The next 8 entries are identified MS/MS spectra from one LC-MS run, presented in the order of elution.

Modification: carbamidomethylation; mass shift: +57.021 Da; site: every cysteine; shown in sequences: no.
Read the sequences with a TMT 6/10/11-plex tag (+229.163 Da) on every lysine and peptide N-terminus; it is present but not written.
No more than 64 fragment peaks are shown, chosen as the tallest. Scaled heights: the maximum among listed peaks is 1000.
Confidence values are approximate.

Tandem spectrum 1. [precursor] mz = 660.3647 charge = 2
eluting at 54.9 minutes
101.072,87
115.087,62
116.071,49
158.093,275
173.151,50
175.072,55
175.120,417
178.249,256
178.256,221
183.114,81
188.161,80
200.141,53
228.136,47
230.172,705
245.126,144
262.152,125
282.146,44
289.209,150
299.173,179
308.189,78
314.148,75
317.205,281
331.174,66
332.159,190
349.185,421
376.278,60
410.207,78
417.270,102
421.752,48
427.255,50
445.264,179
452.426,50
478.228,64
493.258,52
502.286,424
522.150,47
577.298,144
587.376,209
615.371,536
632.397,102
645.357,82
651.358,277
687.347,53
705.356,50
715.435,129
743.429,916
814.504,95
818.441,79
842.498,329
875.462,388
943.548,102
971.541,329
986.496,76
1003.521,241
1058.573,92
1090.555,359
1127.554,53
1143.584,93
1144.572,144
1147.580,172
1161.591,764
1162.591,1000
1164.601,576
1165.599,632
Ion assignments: 175.12 -> y1+; 262.15 -> y2+; 349.19 -> y3+; 478.23 -> y4+; 577.30 -> y5+; 705.36 -> y6+; 818.44 -> y7+; 875.46 -> y8+; 1003.52 -> y9+; 317.21 -> b1+; 445.26 -> b2+; 502.29 -> b3+; 615.37 -> b4+; 743.43 -> b5+; 842.50 -> b6+; 971.54 -> b7+; 1058.57 -> b8+; 158.09 -> y1-NH3+; 245.13 -> y2-NH3+; 331.17 -> y3-H2O+; 332.16 -> y3-NH3+; 687.35 -> y6-H2O+; 986.50 -> y9-NH3+; 493.26 -> y9-H2O++; 427.26 -> b2-H2O+; 289.21 -> a1+; 417.27 -> a2+; 587.38 -> a4+; 715.44 -> a5+; 814.50 -> a6+; 943.55 -> a7+; 651.36 -> precursor-H2O++; 175.07 -> internal SS; 200.14 -> internal QV-CO; 228.14 -> internal QV; 299.17 -> internal QGL; 101.07 -> immonium Q; 230.17 -> tag ion
Best candidate: SQGLQVESSR, confident
Matched intensity: 61%
Bonds covered: 9 of 9

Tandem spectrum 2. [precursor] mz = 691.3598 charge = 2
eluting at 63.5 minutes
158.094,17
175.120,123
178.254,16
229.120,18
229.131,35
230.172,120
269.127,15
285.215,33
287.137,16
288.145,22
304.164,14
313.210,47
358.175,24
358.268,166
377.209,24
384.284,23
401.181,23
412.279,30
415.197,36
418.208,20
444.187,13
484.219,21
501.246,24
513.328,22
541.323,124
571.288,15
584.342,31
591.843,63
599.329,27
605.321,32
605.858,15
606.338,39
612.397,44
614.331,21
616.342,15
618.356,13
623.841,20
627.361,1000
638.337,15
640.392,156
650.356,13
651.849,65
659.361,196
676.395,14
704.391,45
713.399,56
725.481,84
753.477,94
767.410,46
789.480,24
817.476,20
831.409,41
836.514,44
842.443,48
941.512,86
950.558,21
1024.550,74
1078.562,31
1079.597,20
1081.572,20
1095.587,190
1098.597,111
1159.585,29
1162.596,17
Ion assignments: 175.12 -> y1+; 304.16 -> y2+; 418.21 -> y3+; 377.21 -> b1+; 605.32 -> b3+; 704.39 -> b4+; 817.48 -> b5+; 1078.56 -> b7+; 158.09 -> y1-NH3+; 287.14 -> y2-NH3+; 401.18 -> y3-NH3+; 501.25 -> y4-CH4SO+; 614.33 -> y5-CH4SO+; 713.40 -> y6-CH4SO+; 842.44 -> y7-CH4SO+; 941.51 -> y8-CH4SO+; 412.28 -> b2-CH4SO+; 541.32 -> b3-CH4SO+; 640.39 -> b4-CH4SO+; 753.48 -> b5-CH4SO+; 676.40 -> a4+; 789.48 -> a5+; 659.36 -> precursor-CH4SO++; 230.17 -> tag ion
Best candidate: M[Oxidation]VEVIM[Oxidation]NER, fairly confident
Matched intensity: 35%
Bonds covered: 7 of 8

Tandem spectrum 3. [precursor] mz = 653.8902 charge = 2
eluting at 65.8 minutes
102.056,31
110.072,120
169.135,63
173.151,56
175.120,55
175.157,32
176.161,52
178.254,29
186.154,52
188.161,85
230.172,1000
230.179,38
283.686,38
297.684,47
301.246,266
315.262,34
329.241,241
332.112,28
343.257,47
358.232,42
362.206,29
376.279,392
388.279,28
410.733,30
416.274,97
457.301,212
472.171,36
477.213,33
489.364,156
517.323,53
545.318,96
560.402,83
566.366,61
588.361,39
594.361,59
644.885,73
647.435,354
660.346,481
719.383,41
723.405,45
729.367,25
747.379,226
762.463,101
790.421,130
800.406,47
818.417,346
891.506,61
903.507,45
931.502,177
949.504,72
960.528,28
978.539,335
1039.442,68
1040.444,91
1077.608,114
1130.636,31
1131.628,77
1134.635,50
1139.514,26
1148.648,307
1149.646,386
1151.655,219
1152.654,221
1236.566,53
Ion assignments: 376.28 -> y1+; 489.36 -> y2+; 560.40 -> y3+; 647.44 -> y4+; 762.46 -> y5+; 891.51 -> y6+; 978.54 -> y7+; 329.24 -> b1+; 416.27 -> b2+; 545.32 -> b3+; 660.35 -> b4+; 747.38 -> b5+; 818.42 -> b6+; 931.50 -> b7+; 960.53 -> y7-H2O+; 729.37 -> b5-H2O+; 800.41 -> b6-H2O+; 301.25 -> a1+; 388.28 -> a2+; 517.32 -> a3+; 719.38 -> a5+; 790.42 -> a6+; 903.51 -> a7+; 644.89 -> precursor-H2O++; 332.11 -> internal SED; 102.06 -> immonium E; 230.17 -> tag ion
Best candidate: VSEDSAIK, confident
Matched intensity: 62%
Bonds covered: 7 of 7

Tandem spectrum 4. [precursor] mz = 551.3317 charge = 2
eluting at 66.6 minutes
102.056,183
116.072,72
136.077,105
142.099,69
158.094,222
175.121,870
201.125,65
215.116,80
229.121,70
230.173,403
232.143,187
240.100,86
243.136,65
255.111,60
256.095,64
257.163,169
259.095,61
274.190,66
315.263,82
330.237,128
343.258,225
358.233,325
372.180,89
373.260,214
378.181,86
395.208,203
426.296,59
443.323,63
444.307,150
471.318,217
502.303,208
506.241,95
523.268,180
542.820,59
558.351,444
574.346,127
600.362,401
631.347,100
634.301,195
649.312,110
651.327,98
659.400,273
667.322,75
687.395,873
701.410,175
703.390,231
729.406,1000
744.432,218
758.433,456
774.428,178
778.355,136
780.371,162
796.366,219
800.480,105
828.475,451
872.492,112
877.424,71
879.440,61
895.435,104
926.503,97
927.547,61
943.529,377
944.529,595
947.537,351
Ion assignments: 175.12 -> y1+; 274.19 -> y2+; 373.26 -> y3+; 502.30 -> y4+; 631.35 -> y5+; 744.43 -> y6+; 358.23 -> b1+; 471.32 -> b2+; 600.36 -> b3+; 729.41 -> b4+; 828.48 -> b5+; 927.55 -> b6+; 158.09 -> y1-NH3+; 257.16 -> y2-NH3+; 330.24 -> a1+; 443.32 -> a2+; 701.41 -> a4+; 800.48 -> a5+; 542.82 -> precursor-NH3++; 372.18 -> internal IEE; 102.06 -> immonium E; 230.17 -> tag ion
Best candidate: QIEEVVR, confident
Matched intensity: 44%
Bonds covered: 6 of 6

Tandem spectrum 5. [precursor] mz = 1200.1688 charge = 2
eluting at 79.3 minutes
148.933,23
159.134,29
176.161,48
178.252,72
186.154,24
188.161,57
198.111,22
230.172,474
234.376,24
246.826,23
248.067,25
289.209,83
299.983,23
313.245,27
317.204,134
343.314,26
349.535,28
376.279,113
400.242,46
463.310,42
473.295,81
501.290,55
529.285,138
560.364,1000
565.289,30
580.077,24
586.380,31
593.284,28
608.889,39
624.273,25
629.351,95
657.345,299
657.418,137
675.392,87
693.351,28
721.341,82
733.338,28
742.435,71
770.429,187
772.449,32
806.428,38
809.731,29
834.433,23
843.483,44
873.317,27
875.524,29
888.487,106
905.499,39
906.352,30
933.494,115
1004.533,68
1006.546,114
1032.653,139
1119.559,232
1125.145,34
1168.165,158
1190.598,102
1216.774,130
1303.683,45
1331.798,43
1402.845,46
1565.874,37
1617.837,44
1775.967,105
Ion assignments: 376.28 -> y1+; 463.31 -> y2+; 560.36 -> y3+; 675.39 -> y4+; 1032.65 -> y5+; 1216.77 -> y7+; 608.89 -> y7++; 1331.80 -> y8+; 1402.85 -> y9+; 317.20 -> b1+; 593.28 -> b3+; 721.34 -> b4+; 834.43 -> b5+; 400.24 -> b2-CH4SO+; 529.29 -> b3-CH4SO+; 657.35 -> b4-CH4SO+; 770.43 -> b5-CH4SO+; 933.49 -> b6-CH4SO+; 1004.53 -> b7-CH4SO+; 1119.56 -> b8-CH4SO+; 1190.60 -> b9-CH4SO+; 1303.68 -> b10-CH4SO+; 1775.97 -> b12-CH4SO+; 289.21 -> a1+; 565.29 -> a3+; 693.35 -> a4+; 806.43 -> a5+; 1168.17 -> precursor-CH4SO++; 586.38 -> internal IKD; 657.42 -> internal DAIK; 230.17 -> tag ion
Best candidate: SM[Oxidation]EQIYADAIKDPSK, confident
Matched intensity: 75%
Bonds covered: 12 of 14

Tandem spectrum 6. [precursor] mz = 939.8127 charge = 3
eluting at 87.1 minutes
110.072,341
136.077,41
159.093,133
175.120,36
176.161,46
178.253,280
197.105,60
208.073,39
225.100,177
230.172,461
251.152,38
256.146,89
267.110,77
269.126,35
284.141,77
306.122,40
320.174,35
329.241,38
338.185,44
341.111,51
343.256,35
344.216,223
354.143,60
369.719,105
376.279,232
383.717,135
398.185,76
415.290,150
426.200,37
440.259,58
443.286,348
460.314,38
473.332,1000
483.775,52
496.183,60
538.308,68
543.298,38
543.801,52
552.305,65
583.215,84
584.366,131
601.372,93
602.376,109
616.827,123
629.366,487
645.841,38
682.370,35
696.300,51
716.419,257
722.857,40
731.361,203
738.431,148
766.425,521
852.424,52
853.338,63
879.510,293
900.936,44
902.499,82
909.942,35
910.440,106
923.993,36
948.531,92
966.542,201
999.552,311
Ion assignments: 376.28 -> y1+; 473.33 -> y2+; 602.38 -> y3+; 716.42 -> y4+; 902.50 -> y5+; 999.55 -> y6+; 344.22 -> b1+; 443.29 -> b2+; 629.37 -> b3+; 766.43 -> b4+; 383.72 -> b4++; 879.51 -> b5+; 440.26 -> b5++; 966.54 -> b6+; 483.78 -> b6++; 552.31 -> b7++; 616.83 -> b8++; 731.36 -> b11++; 852.42 -> b13++; 909.94 -> b14++; 584.37 -> y3-H2O+; 948.53 -> b6-H2O+; 543.30 -> b7-H2O++; 900.94 -> b14-H2O++; 415.29 -> a2+; 601.37 -> a3+; 738.43 -> a4+; 197.11 -> internal SH-CO; 225.10 -> internal SH; 251.15 -> internal HL; 256.15 -> internal PW-CO; 267.11 -> internal HE; 284.14 -> internal PW; 320.17 -> internal HLS-H2O; 338.19 -> internal HLS; 354.14 -> internal SHE; 398.19 -> internal PWN; 110.07 -> immonium H; 159.09 -> immonium W; 230.17 -> tag ion; 543.80 -> b7-H2O++ isotope
Best candidate: NVWHLSHEGGDLEDPWNEPK, confident
Matched intensity: 84%
Bonds covered: 16 of 19

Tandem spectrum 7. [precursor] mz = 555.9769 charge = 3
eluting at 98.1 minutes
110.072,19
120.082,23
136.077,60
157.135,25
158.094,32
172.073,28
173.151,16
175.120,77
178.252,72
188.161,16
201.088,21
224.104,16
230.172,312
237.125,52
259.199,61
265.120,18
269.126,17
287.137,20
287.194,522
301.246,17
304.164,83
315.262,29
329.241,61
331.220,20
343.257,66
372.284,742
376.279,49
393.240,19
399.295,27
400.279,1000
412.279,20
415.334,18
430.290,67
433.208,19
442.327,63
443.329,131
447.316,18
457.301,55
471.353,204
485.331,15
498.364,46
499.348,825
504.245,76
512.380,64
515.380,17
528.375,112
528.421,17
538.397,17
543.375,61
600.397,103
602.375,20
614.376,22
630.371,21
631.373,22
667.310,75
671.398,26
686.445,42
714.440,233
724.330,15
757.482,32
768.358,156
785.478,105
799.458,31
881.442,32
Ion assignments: 175.12 -> y1+; 304.16 -> y2+; 433.21 -> y3+; 504.25 -> y4+; 667.31 -> y5+; 768.36 -> y6+; 881.44 -> y7+; 343.26 -> b1+; 430.29 -> b2+; 543.38 -> b3+; 600.40 -> b4+; 714.44 -> b5+; 785.48 -> b6+; 158.09 -> y1-NH3+; 287.14 -> y2-NH3+; 412.28 -> b2-H2O+; 315.26 -> a1+; 515.38 -> a3+; 686.45 -> a5+; 757.48 -> a6+; 136.08 -> immonium Y; 230.17 -> tag ion
Best candidate: ISLGNALTYAEER, confident
Matched intensity: 27%
Bonds covered: 12 of 12

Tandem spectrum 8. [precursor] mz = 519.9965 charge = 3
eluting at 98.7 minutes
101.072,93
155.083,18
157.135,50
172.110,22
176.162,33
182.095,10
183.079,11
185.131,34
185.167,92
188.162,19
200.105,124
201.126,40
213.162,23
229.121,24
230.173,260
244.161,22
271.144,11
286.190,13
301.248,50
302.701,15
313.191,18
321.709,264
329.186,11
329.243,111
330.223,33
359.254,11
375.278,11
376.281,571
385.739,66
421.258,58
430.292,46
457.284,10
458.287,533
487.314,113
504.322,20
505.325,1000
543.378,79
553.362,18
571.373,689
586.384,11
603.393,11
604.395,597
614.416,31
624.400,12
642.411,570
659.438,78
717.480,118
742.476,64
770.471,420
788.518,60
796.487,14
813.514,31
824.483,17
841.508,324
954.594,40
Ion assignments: 376.28 -> y1+; 505.33 -> y2+; 604.40 -> y3+; 302.70 -> y3++; 717.48 -> y4+; 788.52 -> y5+; 329.24 -> b1+; 458.29 -> b2+; 571.37 -> b3+; 642.41 -> b4+; 770.47 -> b5+; 841.51 -> b6+; 954.59 -> b7+; 359.25 -> y1-NH3+; 487.31 -> y2-H2O+; 244.16 -> y2-H2O++; 586.38 -> y3-H2O+; 553.36 -> b3-H2O+; 624.40 -> b4-H2O+; 824.48 -> b6-NH3+; 301.25 -> a1+; 430.29 -> a2+; 543.38 -> a3+; 614.42 -> a4+; 742.48 -> a5+; 813.51 -> a6+; 157.14 -> internal IA-CO; 172.11 -> internal AQ-CO; 185.13 -> internal IA; 185.17 -> internal LV-CO; 200.11 -> internal AQ; 201.13 -> internal VE-CO; 213.16 -> internal LV; 229.12 -> internal VE; 271.14 -> internal AQA; 313.19 -> internal IAQ; 101.07 -> immonium Q; 230.17 -> tag ion
Best candidate: VEIAQALVEK, confident
Matched intensity: 90%
Bonds covered: 9 of 9

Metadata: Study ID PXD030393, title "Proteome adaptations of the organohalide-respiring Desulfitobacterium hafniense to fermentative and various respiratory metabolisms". organism=Desulfitobacterium hafniense DCB-2. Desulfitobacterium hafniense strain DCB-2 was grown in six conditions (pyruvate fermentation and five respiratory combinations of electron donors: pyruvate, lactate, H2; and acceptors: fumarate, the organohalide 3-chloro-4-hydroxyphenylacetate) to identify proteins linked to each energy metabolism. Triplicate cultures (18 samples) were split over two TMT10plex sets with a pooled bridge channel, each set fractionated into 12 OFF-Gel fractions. Sample conditions: strain: DCB-2; material: cells; extract: OFF-Gel peptide fraction; fraction: 02. Protease used: trypsin. Fragment spectra were generated by HCD and measured on Orbitrap Fusion Lumos.